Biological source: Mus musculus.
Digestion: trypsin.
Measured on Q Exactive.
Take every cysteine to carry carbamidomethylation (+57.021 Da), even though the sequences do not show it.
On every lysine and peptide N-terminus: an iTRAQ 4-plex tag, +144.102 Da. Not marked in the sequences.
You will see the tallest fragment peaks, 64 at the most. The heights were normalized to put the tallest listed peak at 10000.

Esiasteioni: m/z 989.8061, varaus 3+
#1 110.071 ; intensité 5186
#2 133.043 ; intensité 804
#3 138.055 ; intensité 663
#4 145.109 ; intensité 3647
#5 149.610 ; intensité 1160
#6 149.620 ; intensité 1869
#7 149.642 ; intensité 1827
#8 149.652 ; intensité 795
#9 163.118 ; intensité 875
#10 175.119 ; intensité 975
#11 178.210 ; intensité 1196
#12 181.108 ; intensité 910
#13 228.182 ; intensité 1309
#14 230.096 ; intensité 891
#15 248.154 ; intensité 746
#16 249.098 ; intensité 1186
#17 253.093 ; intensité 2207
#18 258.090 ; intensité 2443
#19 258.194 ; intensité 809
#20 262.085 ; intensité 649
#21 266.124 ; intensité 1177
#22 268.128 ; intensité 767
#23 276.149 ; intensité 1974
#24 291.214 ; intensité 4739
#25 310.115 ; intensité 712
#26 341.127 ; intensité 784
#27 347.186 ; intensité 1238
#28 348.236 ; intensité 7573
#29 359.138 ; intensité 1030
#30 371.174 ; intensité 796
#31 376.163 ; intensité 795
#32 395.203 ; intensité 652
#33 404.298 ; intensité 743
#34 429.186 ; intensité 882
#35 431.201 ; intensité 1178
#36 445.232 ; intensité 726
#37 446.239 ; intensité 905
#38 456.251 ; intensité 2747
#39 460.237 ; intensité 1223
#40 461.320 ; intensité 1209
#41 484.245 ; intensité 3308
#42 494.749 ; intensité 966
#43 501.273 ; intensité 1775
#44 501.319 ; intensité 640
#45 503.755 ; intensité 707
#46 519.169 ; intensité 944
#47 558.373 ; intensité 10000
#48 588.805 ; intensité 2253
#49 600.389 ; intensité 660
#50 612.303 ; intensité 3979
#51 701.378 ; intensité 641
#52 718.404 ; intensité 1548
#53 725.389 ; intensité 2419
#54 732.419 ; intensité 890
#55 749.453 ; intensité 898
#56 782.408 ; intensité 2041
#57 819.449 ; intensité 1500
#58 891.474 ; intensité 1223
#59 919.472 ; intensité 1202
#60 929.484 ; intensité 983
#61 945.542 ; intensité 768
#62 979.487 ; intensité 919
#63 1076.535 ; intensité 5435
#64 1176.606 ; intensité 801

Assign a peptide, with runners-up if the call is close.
{"MAHQLGHSLGMQHDGFPCTCPLGK": "high, 99%"}

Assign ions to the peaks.
110.071,H immonium
133.043,C(cam) immonium
145.109,cleaved tag
230.096,internal PC-CO
248.154,a1
253.093,internal HD
258.090,internal PC
262.085,internal CT
266.124,internal HQ
276.149,b1
291.214,y1
310.115,internal HDG
341.127,internal PCT-H2O
347.186,b2
348.236,y2
359.138,internal PCT
371.174,internal CPL
395.203,internal LGHS
456.251,a3
460.237,b7++
461.320,y3
484.245,b3
494.749,b8-H2O++
503.755,b8++
519.169,internal PCTC
558.373,y4
588.805,b10++
612.303,b4
701.378,y5-NH3
718.404,y5
725.389,b5
782.408,b6
819.449,y6
891.474,a7
919.472,b7
979.487,y7
1076.535,y8
1176.606,b10